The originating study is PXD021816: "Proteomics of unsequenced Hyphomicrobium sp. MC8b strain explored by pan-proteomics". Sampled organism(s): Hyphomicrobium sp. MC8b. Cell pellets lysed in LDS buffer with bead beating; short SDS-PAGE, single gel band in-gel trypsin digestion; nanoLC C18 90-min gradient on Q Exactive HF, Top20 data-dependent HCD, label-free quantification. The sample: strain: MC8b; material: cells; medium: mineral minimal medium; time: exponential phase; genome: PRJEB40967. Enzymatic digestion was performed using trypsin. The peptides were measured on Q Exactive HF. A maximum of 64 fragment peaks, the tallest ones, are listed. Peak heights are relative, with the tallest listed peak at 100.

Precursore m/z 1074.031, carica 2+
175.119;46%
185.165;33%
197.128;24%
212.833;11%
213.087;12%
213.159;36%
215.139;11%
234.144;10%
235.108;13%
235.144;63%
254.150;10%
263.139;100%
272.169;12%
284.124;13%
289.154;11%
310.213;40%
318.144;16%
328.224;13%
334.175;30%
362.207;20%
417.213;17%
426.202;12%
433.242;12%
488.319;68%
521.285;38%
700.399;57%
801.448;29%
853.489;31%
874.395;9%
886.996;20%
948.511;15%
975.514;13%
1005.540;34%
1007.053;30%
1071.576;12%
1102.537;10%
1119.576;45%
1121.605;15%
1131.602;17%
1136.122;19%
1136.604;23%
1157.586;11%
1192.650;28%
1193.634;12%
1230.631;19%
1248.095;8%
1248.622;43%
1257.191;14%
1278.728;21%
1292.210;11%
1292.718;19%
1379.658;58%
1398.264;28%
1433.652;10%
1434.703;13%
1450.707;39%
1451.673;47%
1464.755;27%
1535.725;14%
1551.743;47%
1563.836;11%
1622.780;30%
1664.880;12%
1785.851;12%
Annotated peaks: no ion series assigned
Proposed sequence: no confident match